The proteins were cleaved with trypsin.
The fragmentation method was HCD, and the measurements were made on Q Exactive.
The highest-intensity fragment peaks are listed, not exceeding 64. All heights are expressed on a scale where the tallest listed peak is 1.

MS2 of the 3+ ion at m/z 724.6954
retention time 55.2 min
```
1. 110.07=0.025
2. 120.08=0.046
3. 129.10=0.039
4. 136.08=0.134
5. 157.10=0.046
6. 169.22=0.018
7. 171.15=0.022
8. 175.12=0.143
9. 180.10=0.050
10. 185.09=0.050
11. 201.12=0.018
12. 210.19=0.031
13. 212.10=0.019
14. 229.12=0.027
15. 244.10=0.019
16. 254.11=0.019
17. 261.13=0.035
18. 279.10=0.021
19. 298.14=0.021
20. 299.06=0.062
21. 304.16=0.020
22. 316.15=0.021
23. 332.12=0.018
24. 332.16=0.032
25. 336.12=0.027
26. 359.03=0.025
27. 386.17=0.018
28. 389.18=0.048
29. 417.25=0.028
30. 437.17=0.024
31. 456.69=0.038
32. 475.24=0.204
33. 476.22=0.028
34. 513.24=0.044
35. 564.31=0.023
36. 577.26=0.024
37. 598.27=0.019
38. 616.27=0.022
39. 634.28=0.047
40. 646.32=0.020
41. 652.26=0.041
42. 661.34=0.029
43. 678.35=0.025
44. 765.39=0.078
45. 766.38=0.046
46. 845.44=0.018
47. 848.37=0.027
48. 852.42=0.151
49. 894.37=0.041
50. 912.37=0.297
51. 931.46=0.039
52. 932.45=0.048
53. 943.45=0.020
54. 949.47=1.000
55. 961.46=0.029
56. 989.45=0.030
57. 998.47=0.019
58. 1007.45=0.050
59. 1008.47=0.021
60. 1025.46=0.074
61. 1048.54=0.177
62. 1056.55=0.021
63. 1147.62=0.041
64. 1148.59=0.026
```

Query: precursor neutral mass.
Evaluating 3 × (m/z − 1.00728) gives 2171.064 Da.

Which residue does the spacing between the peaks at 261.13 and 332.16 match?
The step is 71.03; alanine (A) has residue mass 71.04 and matches it.

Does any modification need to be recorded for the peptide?
Yes. To report: oxidation on M2.

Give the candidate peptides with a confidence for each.
LM[+15.9949]AGSTGYDLVVPSSNFLER - almost certain, 99%

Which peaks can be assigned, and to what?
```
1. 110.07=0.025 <?>
2. 120.08=0.046 <Imm-F>
3. 129.10=0.039 <?>
4. 136.08=0.134 <Imm-Y>
5. 157.10=0.046 <internal PS-CO>
6. 169.22=0.018 <?>
7. 171.15=0.022 <?>
8. 175.12=0.143 <y1>
9. 180.10=0.050 <?>
10. 185.09=0.050 <internal PS>
11. 201.12=0.018 <internal DL-CO>
12. 210.19=0.031 <?>
13. 212.10=0.019 <?>
14. 229.12=0.027 <internal DL>
15. 244.10=0.019 <?>
16. 254.11=0.019 <?>
17. 261.13=0.035 <b2>
18. 279.10=0.021 <internal YD>
19. 298.14=0.021 <?>
20. 299.06=0.062 <?>
21. 304.16=0.020 <y2>
22. 316.15=0.021 <?>
23. 332.12=0.018 <?>
24. 332.16=0.032 <b3>
25. 336.12=0.027 <internal GYD>
26. 359.03=0.025 <?>
27. 386.17=0.018 <internal PSSN>
28. 389.18=0.048 <b4>
29. 417.25=0.028 <y3>
30. 437.17=0.024 <internal TGYD>
31. 456.69=0.038 <?>
32. 475.24=0.204 <y8^2>
33. 476.22=0.028 <?>
34. 513.24=0.044 <?>
35. 564.31=0.023 <y4>
36. 577.26=0.024 <b6>
37. 598.27=0.019 <?>
38. 616.27=0.022 <b7-H2O>
39. 634.28=0.047 <b7>
40. 646.32=0.020 <?>
41. 652.26=0.041 <?>
42. 661.34=0.029 <?>
43. 678.35=0.025 <y5>
44. 765.39=0.078 <y6>
45. 766.38=0.046 <?>
46. 845.44=0.018 <?>
47. 848.37=0.027 <b9-CH4SO>
48. 852.42=0.151 <y7>
49. 894.37=0.041 <b9-H2O>
50. 912.37=0.297 <b9>
51. 931.46=0.039 <y8-H2O>
52. 932.45=0.048 <y8-NH3>
53. 943.45=0.020 <?>
54. 949.47=1.000 <y8>
55. 961.46=0.029 <b10-CH4SO>
56. 989.45=0.030 <?>
57. 998.47=0.019 <?>
58. 1007.45=0.050 <b10-H2O>
59. 1008.47=0.021 <?>
60. 1025.46=0.074 <b10>
61. 1048.54=0.177 <y9>
62. 1056.55=0.021 <?>
63. 1147.62=0.041 <y10>
64. 1148.59=0.026 <?>
```

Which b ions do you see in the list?
b2, b3, b4, b6, b7, b9 and b10.

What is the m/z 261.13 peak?
The ion observed at m/z 261.13 is b2. It represents the first 2 residues (LM), charge 1+.

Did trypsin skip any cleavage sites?
It has none.

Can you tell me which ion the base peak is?
The identity of the m/z 949.47 peak is y8: the last 8 residues (PSSNFLER), charge 1+.